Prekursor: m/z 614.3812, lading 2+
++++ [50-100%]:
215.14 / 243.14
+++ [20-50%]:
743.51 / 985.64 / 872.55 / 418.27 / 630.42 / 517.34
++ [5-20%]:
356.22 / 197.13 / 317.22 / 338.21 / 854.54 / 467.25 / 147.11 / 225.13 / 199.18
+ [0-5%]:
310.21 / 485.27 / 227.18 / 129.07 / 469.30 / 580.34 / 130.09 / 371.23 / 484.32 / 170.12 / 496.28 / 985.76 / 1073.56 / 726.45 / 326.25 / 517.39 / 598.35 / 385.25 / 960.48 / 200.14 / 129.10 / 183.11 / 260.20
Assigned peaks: 147.11 (y1); 260.20 (y2); 317.22 (y3); 418.27 (y4); 517.34 (y5); 630.42 (y6); 743.51 (y7); 872.55 (y8); 985.64 (y9); 243.14 (b2); 356.22 (b3); 485.27 (b4); 598.35 (b5); 129.10 (y1-H2O); 130.09 (y1-NH3); 854.54 (y8-H2O); 484.32 (y9-H2O++); 225.13 (b2-H2O); 338.21 (b3-H2O); 467.25 (b4-H2O); 580.34 (b5-H2O); 215.14 (a2); 199.18 (int(IL-CO)); 227.18 (int(IL)); 326.25 (int(LLV)); 371.23 (int(LVTG)); 469.30 (int(ILEL))
Assignment: EILELLVTGLK [99%]
Modified residues: none
Molecular formula: C57H102N12O17
Calculated mass: 1226.7486 Da
Precursor error: -0.6 ppm
Share of listed intensity explained: 91%
Backbone bonds with an ion: 9 of 10
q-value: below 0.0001
Source protein: glutamine--fructose-6-phosphate transaminase (isomerizing) (LOC113492741, A0A7E5VD55)
Residues: 18-28
Organism: Trichoplusia ni

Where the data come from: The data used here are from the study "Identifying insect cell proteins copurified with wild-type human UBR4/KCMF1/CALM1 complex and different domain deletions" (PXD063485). The sample was prepared from Trichoplusia ni. Conditions of this sample: strain: High Five cells; material: purified recombinant human UBR4/KCMF1/CALM1 complex with copurified insect proteins; extract: HisTrap affinity and size-exclusion purification. The peptides result from digestion with trypsin. The peptide ions were fragmented by HCD; the mass spectrometer was Orbitrap Exploris 480.